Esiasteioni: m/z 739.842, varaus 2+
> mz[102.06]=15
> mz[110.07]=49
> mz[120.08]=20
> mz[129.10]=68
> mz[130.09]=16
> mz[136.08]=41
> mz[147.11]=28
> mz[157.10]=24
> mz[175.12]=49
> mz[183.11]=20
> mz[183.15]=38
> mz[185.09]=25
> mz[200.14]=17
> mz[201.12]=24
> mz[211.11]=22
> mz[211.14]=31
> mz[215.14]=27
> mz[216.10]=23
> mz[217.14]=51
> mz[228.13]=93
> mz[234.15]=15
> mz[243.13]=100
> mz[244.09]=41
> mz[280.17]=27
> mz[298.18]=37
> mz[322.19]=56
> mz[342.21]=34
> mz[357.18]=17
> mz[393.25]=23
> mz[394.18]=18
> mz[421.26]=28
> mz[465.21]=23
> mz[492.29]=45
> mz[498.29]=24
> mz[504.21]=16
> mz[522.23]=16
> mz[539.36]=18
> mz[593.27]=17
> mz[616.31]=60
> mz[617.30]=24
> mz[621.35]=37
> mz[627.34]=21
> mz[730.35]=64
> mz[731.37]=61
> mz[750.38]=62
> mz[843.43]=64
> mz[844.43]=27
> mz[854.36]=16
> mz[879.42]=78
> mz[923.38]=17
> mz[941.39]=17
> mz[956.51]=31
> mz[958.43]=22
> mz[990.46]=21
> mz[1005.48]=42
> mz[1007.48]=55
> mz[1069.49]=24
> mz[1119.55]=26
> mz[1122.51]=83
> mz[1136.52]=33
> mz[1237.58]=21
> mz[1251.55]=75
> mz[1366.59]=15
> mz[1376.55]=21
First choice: INEDQEEEAVFR
ID confidence: 99%
Modifications: none
Molecular formula: C62H95N17O25
Monoisotopic mass: 1477.6685 Da
Explained intensity: 33%
Cleavages seen: 9 of 11
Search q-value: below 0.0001
Species: Mus musculus
Observed mass: 1477.669 Da
Peaks accounted for: {"228.13": "b2", "1122.51": "y9", "879.42": "y7", "1251.55": "y10", "750.38": "y6", "322.19": "y2", "1007.48": "y8", "175.12": "y1", "492.29": "y4", "421.26": "y3", "211.11": "b2-17", "990.46": "y8-17", "120.08": "immonium F", "200.14": "a2", "357.18": "b3", "102.06": "immonium E"}
Likely also present: LEVMGNQLQAC(+57.02)SK (2+, m/z 739.36): y1 147.11, y2 234.15, b2 243.13, b3 342.21, y3 394.18, y4 465.21, y5 593.27, y9 1005.48, y10 1136.52

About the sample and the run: Source species: Mus musculus. Experimental condition: genotype: wild type; health: healthy. The enzyme used for digestion was trypsin. Measured on Q Exactive HF-X (HCD).